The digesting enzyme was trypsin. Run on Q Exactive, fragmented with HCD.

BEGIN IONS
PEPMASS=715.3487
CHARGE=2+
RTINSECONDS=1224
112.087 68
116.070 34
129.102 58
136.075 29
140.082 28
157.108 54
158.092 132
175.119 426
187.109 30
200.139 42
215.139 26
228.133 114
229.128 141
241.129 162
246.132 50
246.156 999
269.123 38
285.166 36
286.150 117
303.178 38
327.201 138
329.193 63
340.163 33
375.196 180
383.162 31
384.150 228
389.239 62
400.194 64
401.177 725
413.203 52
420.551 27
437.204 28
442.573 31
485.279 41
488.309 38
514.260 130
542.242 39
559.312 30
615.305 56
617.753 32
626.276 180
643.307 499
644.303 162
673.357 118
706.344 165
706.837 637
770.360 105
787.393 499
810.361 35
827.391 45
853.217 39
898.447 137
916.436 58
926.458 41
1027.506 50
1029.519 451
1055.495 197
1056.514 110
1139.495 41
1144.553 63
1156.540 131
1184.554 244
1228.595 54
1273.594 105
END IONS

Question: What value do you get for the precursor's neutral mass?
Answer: From (m/z − 1.00728) × 2 we get 1428.683 Da.

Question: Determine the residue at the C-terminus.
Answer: The residue is arginine (R).

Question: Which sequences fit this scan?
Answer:
  RQ(+0.98)DLEPSVEEAR (0.99)

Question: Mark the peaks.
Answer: [(112.087, "immonium R-NH3"), (157.108, "y1-H2O"), (158.092, "y1-NH3"), (175.119, "y1"), (187.109, "int SV"), (229.128, "y2-NH3"), (246.156, "y2"), (269.123, "b2-NH3"), (286.150, "b2"), (375.196, "y3"), (383.162, "b3-H2O"), (384.150, "b3-NH3"), (401.177, "b3"), (413.203, "int EPSV"), (514.260, "b4"), (542.242, "int PSVEE"), (615.305, "a5"), (626.276, "b5-NH3"), (643.307, "b5"), (706.344, "precursor-H2O^2"), (706.837, "precursor-NH3^2"), (770.360, "y7-NH3"), (787.393, "y7"), (810.361, "b7-NH3"), (827.391, "b7"), (916.436, "y8"), (926.458, "b8"), (1027.506, "a9"), (1029.519, "y9"), (1055.495, "b9"), (1144.553, "y10"), (1156.540, "a10"), (1184.554, "b10"), (1273.594, "y11")]

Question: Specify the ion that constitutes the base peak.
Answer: At m/z 246.156 the ion is y2, which denotes the last 2 residues (AR), charge 1+.

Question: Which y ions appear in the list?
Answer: y1, y2, y3, y7, y8, y9, y10 and y11.

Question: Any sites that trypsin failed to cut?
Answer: The peptide has 1, after R1.